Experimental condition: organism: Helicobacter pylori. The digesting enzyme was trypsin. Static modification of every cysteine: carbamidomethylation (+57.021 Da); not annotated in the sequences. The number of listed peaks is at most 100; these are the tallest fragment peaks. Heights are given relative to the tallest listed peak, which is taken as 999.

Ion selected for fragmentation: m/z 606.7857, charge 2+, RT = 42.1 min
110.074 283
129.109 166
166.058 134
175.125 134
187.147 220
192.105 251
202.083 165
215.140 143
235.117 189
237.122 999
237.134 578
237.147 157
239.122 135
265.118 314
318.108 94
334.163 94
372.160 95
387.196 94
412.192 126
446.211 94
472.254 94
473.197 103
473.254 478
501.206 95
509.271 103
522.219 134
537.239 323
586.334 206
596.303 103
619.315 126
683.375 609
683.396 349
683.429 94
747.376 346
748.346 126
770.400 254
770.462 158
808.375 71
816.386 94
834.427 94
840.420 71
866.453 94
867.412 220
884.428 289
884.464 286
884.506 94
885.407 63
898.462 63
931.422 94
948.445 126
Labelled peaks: 537.239 y5, 747.376 y7 +PL, 834.427 y8 +S, 948.445 y9 +N, 265.118 b2 +TY, 683.375 y7-CH4SO, 816.386 y8-H2O, 931.422 y9-NH3, 237.122 a2
Peptide call: TYNSPLGGTM[Oxidation]R
Conf.: 90%
Not ruled out: none
Elemental formula: C50H81N15O18S
Share of listed intensity explained: 31%
Bond coverage: 4 of 10
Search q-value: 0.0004